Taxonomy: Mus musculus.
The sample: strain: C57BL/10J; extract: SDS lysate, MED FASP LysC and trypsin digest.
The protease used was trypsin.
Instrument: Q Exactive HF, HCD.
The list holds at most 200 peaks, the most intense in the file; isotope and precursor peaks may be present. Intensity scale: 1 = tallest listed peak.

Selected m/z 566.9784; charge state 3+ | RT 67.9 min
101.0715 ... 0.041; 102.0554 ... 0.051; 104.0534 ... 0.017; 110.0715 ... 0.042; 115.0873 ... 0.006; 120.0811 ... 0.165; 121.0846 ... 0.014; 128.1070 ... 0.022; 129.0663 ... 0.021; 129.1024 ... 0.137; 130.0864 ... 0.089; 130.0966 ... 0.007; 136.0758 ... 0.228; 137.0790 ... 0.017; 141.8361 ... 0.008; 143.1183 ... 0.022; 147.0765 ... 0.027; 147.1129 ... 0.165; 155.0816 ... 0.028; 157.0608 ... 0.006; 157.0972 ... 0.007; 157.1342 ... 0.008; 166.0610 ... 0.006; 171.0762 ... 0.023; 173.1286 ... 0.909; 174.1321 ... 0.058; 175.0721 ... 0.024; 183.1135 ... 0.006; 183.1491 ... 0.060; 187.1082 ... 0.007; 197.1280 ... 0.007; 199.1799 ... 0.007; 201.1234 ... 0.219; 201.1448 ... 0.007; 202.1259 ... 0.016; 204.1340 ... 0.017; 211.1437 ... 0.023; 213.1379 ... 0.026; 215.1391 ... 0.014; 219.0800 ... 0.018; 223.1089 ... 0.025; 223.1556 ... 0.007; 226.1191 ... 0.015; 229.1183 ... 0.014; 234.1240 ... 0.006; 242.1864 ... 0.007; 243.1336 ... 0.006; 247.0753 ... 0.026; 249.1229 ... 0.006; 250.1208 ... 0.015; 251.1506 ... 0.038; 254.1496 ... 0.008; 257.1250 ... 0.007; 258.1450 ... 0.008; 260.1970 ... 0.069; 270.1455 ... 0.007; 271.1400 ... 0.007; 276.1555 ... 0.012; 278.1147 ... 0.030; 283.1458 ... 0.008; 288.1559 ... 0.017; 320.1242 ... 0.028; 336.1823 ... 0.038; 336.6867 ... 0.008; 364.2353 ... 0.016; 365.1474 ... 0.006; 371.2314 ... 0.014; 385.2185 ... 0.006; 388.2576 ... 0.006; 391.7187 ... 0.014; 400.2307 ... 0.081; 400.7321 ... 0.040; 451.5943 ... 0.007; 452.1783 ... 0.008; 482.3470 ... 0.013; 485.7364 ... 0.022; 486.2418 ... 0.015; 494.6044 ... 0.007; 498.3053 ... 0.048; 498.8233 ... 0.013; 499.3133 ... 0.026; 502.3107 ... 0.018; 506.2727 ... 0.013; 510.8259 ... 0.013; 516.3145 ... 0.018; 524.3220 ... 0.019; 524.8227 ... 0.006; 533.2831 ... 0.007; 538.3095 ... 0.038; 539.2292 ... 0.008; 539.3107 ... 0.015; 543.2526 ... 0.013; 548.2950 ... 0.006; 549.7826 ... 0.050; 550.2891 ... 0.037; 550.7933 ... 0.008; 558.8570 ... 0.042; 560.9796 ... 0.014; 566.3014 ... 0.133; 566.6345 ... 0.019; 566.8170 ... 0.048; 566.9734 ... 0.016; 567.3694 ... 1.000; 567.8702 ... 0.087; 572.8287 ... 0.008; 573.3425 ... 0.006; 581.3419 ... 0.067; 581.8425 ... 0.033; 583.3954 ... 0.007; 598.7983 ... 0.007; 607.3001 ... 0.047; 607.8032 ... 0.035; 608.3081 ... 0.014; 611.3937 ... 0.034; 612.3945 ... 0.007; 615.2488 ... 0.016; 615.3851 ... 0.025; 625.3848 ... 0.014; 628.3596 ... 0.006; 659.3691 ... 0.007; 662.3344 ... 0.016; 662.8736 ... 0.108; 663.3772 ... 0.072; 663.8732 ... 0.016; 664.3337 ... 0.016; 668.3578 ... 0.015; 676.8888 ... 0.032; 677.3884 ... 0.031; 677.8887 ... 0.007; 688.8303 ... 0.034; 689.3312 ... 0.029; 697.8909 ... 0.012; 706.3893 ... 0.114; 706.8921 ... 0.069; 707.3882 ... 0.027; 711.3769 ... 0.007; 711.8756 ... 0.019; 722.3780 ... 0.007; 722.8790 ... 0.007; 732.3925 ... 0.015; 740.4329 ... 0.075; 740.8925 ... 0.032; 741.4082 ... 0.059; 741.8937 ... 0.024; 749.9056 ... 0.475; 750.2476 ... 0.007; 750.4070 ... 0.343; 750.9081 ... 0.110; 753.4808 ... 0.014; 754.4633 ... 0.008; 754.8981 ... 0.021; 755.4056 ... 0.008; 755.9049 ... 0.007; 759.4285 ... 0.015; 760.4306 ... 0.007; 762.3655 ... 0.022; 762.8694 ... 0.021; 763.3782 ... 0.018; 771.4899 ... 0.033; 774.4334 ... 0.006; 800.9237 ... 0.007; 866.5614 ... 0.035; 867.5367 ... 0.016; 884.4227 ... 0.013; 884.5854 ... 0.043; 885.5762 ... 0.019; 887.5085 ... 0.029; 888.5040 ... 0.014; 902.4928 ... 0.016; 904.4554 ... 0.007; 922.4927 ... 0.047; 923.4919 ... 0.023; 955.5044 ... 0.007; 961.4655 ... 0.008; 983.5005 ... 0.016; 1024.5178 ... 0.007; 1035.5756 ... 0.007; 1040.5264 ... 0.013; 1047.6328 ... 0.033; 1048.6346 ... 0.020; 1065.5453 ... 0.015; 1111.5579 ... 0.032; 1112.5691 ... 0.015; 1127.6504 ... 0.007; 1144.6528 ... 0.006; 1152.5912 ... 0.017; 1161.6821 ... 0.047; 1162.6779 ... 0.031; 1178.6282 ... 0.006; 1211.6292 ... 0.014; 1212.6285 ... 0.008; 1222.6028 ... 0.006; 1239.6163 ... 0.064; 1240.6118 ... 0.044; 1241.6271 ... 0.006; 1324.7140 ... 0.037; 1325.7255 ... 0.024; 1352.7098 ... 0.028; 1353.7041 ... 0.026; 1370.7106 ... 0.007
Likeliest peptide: SLSSYNYIRVGAQLK
Posterior probability: 99%
Not ruled out: n/a
Calculated monoisotopic mass: 1697.9101 Da; Precursor mass error: +1.9 ppm; Explained intensity: 48%; Backbone bonds with an ion: 11 of 14; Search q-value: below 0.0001
Assigned peaks: 173.13 a2; 749.91 y13^2; 750.41 y13^2 iso1; 136.08 Imm-Y; 201.12 b2; 147.11 y1; 129.10 y1-18; 706.39 y12^2; 750.91 y13^2 iso2; 662.87 y11^2; 130.09 y1-17; 663.38 y11^2 iso1; 260.20 y2; 706.89 y12^2 iso1; 581.34 y10^2; 174.13 a2 iso1; 1161.68 y10; 101.07 Imm-Q; 581.84 y10^2 iso1; 771.49 y7; 1047.63 y9; 1162.68 y10 iso1; 278.11 internal YN; 147.08 internal SS-28; 707.39 y12^2 iso2; 615.39 y6; 175.07 internal SS; 129.07 internal GA; 1048.63 y9 iso1; 524.32 y9^2; 516.31 y5; 137.08 Imm-Y iso1; 288.16 b3; 663.87 y11^2 iso2; 867.54 y8-17; 202.13 b2 iso1; 250.12 internal YN-28; 560.98 parent-18^3; 371.23 y3-17; 452.18 internal SSYN; 754.46 y7-17; 572.83 y10-17^2; 157.10 internal VG; 257.13 internal GAQ; 270.15 b3-18; 242.19 y2-18; 388.26 y3; 1144.65 y10-17; 524.82 y9^2 iso1; 183.11 b2-18; 365.15 internal SYN; 157.06 internal SS-18